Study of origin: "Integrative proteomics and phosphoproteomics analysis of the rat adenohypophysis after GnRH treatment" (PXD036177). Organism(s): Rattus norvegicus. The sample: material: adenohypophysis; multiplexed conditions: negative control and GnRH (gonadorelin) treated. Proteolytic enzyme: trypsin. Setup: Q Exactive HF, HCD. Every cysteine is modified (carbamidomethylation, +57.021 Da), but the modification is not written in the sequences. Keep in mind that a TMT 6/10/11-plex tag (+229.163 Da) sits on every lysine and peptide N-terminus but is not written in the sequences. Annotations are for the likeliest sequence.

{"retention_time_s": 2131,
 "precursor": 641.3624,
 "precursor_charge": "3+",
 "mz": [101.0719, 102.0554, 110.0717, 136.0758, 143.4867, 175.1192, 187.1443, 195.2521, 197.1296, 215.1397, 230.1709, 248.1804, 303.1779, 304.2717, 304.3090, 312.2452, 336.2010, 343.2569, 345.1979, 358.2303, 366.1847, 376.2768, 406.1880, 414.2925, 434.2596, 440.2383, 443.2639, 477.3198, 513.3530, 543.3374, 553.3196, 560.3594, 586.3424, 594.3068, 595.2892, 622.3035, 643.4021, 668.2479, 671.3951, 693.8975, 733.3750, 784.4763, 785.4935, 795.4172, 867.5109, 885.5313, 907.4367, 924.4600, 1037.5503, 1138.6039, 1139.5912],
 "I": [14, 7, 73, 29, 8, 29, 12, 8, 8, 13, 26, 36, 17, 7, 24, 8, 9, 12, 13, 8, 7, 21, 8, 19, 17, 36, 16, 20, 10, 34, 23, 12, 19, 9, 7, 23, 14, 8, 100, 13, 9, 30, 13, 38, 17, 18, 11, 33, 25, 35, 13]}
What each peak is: 175.1192 -> y(1), 303.1779 -> y(2), 440.2383 -> y(3), 553.3196 -> y(4), 795.4172 -> y(6), 924.4600 -> y(7), 1037.5503 -> y(8), 1138.6039 -> y(9), 343.2569 -> b(1), 414.2925 -> b(2), 543.3374 -> b(3), 671.3951 -> b(4), 784.4763 -> b(5), 885.5313 -> b(6), 907.4367 -> y(7)-NH3, 867.5109 -> b(6)-H2O, 643.4021 -> a(4), 187.1443 -> int(IT-CO), 197.1296 -> int(IT-H2O), 215.1397 -> int(IT), 101.0719 -> imm(Q), 102.0554 -> imm(E), 110.0717 -> imm(H), 230.1709 -> intact tag
Hits: {"LAEQITLENQIHQR": "99%"}
Modified residues: only the fixed ones
Theoretical neutral mass: 1921.0584 Da
Precursor error: +3.6 ppm
Cleavages seen: 12 of 13
Protein: E1A-binding protein p400 (Ep400, A0A0G2JU09)
Position in protein: 770-783
Protein's organism: Rattus norvegicus
Measured neutral mass: 1921.065 Da
Order taken from the database: N9-Q10